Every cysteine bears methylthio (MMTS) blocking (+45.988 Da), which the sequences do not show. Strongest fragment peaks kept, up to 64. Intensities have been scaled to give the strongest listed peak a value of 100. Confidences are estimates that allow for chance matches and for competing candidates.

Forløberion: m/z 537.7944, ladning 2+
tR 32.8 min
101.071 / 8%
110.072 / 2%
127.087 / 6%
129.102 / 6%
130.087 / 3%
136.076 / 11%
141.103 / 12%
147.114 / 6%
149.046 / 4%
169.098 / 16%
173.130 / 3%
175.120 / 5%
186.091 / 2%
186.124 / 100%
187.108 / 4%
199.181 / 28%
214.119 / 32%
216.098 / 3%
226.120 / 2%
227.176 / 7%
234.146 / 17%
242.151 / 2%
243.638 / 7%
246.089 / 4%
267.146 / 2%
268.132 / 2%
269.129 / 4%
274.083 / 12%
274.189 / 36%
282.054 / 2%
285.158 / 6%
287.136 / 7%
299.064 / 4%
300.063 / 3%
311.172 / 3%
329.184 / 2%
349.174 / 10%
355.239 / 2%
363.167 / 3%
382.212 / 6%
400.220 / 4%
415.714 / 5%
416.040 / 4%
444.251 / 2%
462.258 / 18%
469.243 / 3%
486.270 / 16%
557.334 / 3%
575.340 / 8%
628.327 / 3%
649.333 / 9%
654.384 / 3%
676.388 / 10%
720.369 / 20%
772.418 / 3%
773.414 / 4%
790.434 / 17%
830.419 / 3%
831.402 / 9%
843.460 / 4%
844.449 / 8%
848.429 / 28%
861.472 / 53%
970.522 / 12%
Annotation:
mz,ion
129.102,y1-H2O
130.087,y1-NH3
147.114,y1
186.124,a2
199.181,int IL-CO
214.119,b2
216.098,int NT
227.176,int IL
234.146,y2
267.146,b3-H2O
268.132,b3-NH3
285.158,b3
287.136,int ANT
311.172,int NTI-H2O
329.184,int NTI
349.174,y3
400.220,int ANTI
444.251,y4-H2O
462.258,y4
557.334,y5-H2O
575.340,y5
676.388,y6
772.418,y7-H2O
773.414,y7-NH3
790.434,y7
843.460,y8-H2O
844.449,y8-NH3
861.472,y8
Hits:
* NVANTILDSK (secure, 99%)
PTMs: none; Molecular formula: C45H79N13O17; Theoretical neutral mass: 1073.5717 Da; Share of listed intensity explained: 58%; Organism: Saccharomyces cerevisiae; Observed mass: 1073.574 Da; Residues the ladder does not order: N1-V2

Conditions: The sample comes from Saccharomyces cerevisiae. Conditions of this sample: material: mitochondria; method: Orbitrap Exploris 480, DDA positive mode. Enzyme used for proteolysis: trypsin.